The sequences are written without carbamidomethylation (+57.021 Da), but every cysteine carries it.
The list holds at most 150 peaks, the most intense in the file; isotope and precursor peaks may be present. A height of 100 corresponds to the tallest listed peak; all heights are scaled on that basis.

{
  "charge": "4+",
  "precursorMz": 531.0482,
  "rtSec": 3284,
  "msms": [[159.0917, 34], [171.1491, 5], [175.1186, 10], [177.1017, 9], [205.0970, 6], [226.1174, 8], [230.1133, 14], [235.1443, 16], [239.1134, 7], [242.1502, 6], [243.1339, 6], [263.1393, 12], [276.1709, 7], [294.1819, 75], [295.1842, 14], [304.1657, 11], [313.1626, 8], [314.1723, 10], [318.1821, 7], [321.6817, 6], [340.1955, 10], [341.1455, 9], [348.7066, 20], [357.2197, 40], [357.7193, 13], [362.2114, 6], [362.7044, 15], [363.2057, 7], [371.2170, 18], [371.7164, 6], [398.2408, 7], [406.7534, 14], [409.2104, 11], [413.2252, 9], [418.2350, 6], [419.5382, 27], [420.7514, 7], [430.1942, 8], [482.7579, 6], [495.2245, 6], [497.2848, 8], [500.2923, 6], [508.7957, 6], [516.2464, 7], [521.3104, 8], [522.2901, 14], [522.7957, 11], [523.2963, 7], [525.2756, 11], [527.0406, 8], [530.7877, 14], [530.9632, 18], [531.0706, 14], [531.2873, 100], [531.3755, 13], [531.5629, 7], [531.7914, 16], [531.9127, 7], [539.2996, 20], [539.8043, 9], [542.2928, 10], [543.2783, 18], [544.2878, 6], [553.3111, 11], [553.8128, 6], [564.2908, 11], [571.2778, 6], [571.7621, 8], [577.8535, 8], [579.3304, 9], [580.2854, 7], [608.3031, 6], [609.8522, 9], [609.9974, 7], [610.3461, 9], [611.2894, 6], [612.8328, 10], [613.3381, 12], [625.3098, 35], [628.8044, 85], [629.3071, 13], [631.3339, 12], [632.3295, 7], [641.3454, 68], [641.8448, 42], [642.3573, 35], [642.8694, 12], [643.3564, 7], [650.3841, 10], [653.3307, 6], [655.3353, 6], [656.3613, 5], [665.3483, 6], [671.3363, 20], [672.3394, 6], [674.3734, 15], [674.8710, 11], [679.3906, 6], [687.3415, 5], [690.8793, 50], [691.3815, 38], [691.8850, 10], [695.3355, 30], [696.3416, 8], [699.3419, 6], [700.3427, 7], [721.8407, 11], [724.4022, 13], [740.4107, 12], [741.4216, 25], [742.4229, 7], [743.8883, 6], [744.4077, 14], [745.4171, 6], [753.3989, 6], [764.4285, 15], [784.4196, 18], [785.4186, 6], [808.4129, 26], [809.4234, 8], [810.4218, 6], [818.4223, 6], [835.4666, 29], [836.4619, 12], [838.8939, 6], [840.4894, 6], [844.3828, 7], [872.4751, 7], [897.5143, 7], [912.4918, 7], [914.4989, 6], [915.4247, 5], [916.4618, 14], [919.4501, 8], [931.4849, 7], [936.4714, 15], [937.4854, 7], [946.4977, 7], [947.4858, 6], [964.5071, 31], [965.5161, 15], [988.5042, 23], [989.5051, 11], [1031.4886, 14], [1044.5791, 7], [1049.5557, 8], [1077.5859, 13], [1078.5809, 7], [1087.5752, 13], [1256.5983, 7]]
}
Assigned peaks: y(2) +FK (294.1819), y(3) +D (409.2104), y(4) +I (522.2901), y(5) +K (650.3841), y(6) +N (764.4285), y(7) +A (835.4666), y(7)^2 (418.2350), y(8) +E (964.5071), y(8)^2 (482.7579), y(9) +L (1077.5859), y(9)^2 (539.2996), y(10)^2 +F (612.8328), y(11)^2 +G (641.3454), y(12)^2 +V (690.8793), y(13)^2 +V (740.4107), b(5) (642.3573), b(5)^2 (321.6817), b(6) +V (741.4216), b(6)^2 (371.2170), b(7) +V (840.4894), b(7)^2 (420.7514), b(8) +G (897.5143), b(9) +F (1044.5791), b(10)^2 +L (579.3304), b(16)^2 (914.4989), b(16)^3 (609.9974), y(2)-18 (276.1709), y(8)-18 (946.4977), y(8)-17 (947.4858), y(11)-18^2 (632.3295), b(5)-17^2 (313.1626), b(6)-17 (724.4022), b(6)-18^2 (362.2114), b(6)-17^2 (362.7044), int(VGF) (304.1657), int(LEA) (314.1723), int(GFL) (318.1821), y(2) isotope (295.1842), b(6)-17^2 isotope (363.2057), b(6)^2 isotope (371.7164), y(4) isotope (523.2963), y(9)^2 isotope (539.8043), y(10)^2 isotope (613.3381), y(11)^2 isotope (641.8448), b(5) isotope (643.3564), y(12)^2 isotope (691.3815), y(12)^2 2nd isotope (691.8850), b(6) isotope (742.4229), y(8) isotope (965.5161), y(9) isotope (1078.5809)
Candidate peptides:
1. KKQQEVVGFLEANKIDFK [firm]
Modifications: none
Molecular formula: C97H157N25O28
Bond coverage: 12 of 17
Species: Mus musculus
Order not fixed by the main ion series: K1-E5, F17-K18
Further peaks fit a co-eluting peptide: VYVSSFWPQDYKPDTHR (4+), giving y(1) (175.1186), b(2) (263.1393), y(3) (413.2252), y(6) (753.3989), y(7) (916.4618), y(8) (1031.4886), y(10) (1256.5983)

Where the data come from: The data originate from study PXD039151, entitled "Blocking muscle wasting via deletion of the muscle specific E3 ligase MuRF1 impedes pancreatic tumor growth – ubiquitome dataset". Source species: Mus musculus. Sample details: material: tibialis anterior muscle (pooled); extract: diGly (K-ε-GG) ubiquitin remnant peptide enrichment. The digestion used trypsin. Peptides were fragmented with HCD and the spectra were recorded on Orbitrap Fusion Lumos.